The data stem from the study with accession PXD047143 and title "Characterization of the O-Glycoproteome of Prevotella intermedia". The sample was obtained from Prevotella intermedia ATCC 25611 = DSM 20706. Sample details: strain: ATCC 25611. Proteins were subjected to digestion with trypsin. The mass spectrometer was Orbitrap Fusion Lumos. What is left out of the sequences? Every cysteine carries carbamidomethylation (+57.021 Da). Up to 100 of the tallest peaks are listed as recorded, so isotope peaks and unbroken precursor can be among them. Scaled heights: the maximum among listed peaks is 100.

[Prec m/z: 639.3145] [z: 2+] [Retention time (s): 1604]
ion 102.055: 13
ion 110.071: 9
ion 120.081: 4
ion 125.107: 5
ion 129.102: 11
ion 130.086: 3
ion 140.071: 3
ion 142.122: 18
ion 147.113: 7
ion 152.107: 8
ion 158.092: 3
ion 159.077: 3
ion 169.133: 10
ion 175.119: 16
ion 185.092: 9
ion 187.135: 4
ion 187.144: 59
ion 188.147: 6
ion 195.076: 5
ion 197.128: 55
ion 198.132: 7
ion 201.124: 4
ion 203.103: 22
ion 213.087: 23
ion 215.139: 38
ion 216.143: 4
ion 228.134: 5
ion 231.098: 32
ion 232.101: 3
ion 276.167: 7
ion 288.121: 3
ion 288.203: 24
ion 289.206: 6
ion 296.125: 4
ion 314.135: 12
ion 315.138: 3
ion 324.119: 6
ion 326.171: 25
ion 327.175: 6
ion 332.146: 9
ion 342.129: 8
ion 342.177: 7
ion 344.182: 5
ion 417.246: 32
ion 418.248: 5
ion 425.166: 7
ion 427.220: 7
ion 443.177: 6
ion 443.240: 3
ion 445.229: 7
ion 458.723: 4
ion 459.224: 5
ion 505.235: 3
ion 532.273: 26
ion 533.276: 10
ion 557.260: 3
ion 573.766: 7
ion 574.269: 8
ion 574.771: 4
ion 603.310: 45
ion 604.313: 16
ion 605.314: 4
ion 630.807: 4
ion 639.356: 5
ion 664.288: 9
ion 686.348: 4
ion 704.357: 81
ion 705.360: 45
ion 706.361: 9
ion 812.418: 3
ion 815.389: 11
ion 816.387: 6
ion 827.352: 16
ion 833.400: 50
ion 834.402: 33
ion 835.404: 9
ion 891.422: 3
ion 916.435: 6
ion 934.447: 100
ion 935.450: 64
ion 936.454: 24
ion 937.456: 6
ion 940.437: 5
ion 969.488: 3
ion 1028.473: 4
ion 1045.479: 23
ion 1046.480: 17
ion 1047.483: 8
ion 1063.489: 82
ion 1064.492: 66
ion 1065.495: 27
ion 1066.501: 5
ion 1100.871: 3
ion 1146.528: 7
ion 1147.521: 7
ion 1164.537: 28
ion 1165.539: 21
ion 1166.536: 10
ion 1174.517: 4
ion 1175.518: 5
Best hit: LTETETADELR
P(correct): 0.99
Chemical formula: C52H88N14O23
Mass error: -0.2 ppm
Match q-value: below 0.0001
Residues the ladder does not order: none
Peaks accounted for:
* 934.447 = y8
* 1063.489 = y9
* 704.357 = y6
* 1064.492 = y9 isotope
* 935.450 = y8 isotope
* 187.144 = a2
* 197.128 = b2-H2O
* 833.400 = y7
* 603.310 = y5
* 705.360 = y6 isotope
* 215.139 = b2
* 834.402 = y7 isotope
* 417.246 = y3
* 231.098 = internal TE
* 1164.537 = y10
* 1065.495 = y9 2nd isotope
* 532.273 = y4
* 326.171 = b3-H2O
* 936.454 = y8 2nd isotope
* 288.203 = y2
* 213.087 = internal TE-H2O
* 1045.479 = y9-H2O
* 203.103 = internal TE-CO
* 1165.539 = y10 isotope
* 1046.480 = y9-H2O isotope
* 604.313 = y5 isotope
* 175.119 = y1
* 102.055 = imm. E
* 314.135 = internal TET-H2O
* 815.389 = y7-H2O
* 1166.536 = y10 2nd isotope
* 533.276 = y4 isotope
* 332.146 = internal TET
* 835.404 = y7 2nd isotope
* 706.361 = y6 2nd isotope
* 574.269 = b5
* 1047.483 = y9-H2O 2nd isotope
* 1147.521 = y10-NH3
* 573.766 = y10-H2O++
* 1146.528 = y10-H2O
* 445.229 = b4
* 198.132 = b2-H2O isotope
* 427.220 = b4-H2O
* 289.206 = y2 isotope
* 937.456 = y8 3rd isotope
* 188.147 = a2 isotope
* 816.387 = y7-H2O isotope
* 327.175 = b3-H2O isotope
* 916.435 = y8-H2O
* 418.248 = y3 isotope
* 344.182 = b3
* 1066.501 = y9 3rd isotope
* 216.143 = b2 isotope
* 458.723 = y8-H2O++
* 686.348 = y6-H2O
* 605.314 = y5 2nd isotope
* 630.807 = parent-NH3++
* 315.138 = internal TET-H2O isotope
* 232.101 = internal TE isotope
* 288.121 = internal TAD
* 158.092 = y1-NH3